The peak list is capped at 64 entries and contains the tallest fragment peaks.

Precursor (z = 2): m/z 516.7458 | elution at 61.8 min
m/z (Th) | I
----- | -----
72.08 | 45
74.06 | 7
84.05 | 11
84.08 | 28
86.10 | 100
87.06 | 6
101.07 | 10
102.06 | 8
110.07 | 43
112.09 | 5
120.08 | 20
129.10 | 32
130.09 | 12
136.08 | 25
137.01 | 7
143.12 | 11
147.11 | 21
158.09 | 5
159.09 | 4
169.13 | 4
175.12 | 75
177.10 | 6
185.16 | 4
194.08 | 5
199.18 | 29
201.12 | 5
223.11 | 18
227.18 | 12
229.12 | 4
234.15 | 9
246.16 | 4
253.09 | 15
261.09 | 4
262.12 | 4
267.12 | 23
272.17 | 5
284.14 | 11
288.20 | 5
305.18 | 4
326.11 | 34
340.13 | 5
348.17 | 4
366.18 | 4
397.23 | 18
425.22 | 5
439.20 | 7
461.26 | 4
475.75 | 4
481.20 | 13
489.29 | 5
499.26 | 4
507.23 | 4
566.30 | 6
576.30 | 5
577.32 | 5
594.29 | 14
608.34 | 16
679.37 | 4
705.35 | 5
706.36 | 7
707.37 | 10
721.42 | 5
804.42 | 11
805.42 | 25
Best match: HDLDLIC[+47.9847]R (prob. 90%)
Modified residues: trioxidation on C7; Chemical formula: C41H69N13O16S; Theoretical neutral mass: 1031.4706 Da; Matched intensity: 38%; Bonds covered: 6 of 7; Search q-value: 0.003; Observed mass: 1031.477 Da; Order not fixed by the main ion series: H1-D2
Labelled peaks: 86.10 [L/I immonium] | 110.07 [H immonium] | 112.09 [R-17 immonium] | 158.09 [y1-17] | 175.12 [y1] | 253.09 [b2] | 326.11 [y2] | 348.17 [b3-18] | 366.18 [b3] | 439.20 [y3] | 481.20 [b4] | 594.29 [b5] | 679.37 [a6] | 707.37 [b6]

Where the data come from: This sample is of Homo sapiens origin. Recorded for this sample: material: cells; extract: anti-Flag immunoprecipitation. The proteins were cleaved with trypsin. The peptide ions were fragmented by HCD; the mass spectrometer was Q Exactive HF.